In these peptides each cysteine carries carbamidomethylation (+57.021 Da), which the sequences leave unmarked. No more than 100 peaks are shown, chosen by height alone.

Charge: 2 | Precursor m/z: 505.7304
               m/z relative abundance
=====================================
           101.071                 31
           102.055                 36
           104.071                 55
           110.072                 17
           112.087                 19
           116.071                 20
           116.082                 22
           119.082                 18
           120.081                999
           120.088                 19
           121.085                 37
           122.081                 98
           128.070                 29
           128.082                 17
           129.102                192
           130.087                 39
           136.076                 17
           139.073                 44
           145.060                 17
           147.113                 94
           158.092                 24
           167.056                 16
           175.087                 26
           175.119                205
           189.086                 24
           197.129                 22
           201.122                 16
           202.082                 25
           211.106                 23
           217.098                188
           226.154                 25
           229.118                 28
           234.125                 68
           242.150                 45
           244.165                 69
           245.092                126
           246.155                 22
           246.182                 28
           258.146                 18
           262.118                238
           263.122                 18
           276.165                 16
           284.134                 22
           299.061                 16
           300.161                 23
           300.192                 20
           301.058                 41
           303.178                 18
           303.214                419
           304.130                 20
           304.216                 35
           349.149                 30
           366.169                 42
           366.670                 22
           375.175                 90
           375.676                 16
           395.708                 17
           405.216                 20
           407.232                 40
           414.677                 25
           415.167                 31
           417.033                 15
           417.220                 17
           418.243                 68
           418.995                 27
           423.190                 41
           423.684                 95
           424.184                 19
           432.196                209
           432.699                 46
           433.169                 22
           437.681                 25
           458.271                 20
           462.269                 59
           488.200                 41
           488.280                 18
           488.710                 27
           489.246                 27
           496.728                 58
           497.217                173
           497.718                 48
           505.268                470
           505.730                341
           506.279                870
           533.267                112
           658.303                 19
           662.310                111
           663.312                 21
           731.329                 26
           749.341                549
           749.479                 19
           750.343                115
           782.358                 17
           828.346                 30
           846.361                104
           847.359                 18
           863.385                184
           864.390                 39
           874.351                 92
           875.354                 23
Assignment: FNSEDDKR
Reliability: 99%
Molecular formula: C41H63N13O17
Neutral mass: 1009.446 Da
Marked peaks:
102.055	immonium E
112.087	immonium R-17
120.081	immonium F
121.085	immonium F iso1
158.092	y1-17
175.119	y1
202.082	int. NS
234.125	a2
245.092	b2-17
262.118	b2
263.122	b2 iso1
303.214	y2
304.216	y2 iso1
349.149	b3
366.169	y6-18^2+
366.670	y6-18^2+ iso1
375.175	y6^2+
375.676	y6^2+ iso1
418.243	y3
423.190	y7-18^2+
423.684	y7-17^2+
424.184	y7-17^2+ iso1
432.196	y7^2+
432.699	y7^2+ iso1
488.200	int. EDDK
496.728	p-18^2+
497.217	p-17^2+
497.718	p-17^2+ iso1
505.730	p^2+
533.267	y4
662.310	y5
663.312	y5 iso1
731.329	y6-18
749.341	y6
750.343	y6 iso1
846.361	y7-17
847.359	y7-17 iso1
863.385	y7
864.390	y7 iso1

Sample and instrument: Material from Marchantia polymorpha was analysed. Conditions of this sample: run type: fraction series; material: thallus with rhizoids; pooled conditions: Tak-1, Tak-2, Mpfer-1, Mpmri-1; extract: strong cation exchange fractionation; fraction: SCX fraction 6. Proteolysis was carried out with trypsin. Which instrument and fragmentation? Q Exactive Plus and HCD.